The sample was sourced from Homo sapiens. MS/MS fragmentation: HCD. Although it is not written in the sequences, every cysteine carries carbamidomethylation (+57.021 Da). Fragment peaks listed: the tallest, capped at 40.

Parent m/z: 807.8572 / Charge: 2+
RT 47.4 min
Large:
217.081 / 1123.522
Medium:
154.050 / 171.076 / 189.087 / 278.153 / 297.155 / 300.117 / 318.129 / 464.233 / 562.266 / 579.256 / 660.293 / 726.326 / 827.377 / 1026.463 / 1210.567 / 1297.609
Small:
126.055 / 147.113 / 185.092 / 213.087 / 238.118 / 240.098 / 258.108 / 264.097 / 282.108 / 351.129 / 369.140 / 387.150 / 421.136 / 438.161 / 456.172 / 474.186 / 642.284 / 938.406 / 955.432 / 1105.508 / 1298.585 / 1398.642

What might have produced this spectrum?
SETSSPAQTFDWMK
Match confidence: 99%

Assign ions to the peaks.
147.113: y1, 185.092: int. SP, 189.087: a2, 217.081: b2, 278.153: y2, 297.155: int. PAQ, 300.117: b3-18, 318.129: b3, 387.150: b4-18, 464.233: y3, 474.186: b5-18, 562.266: y9(2+), 579.256: y4, 726.326: y5, 827.377: y6, 938.406: y7-17, 955.432: y7, 1026.463: y8, 1105.508: y9-18, 1123.522: y9, 1398.642: y12

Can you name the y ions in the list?
y1, y2, y3, y4, y5, y6, y7, y8, y9 and y12.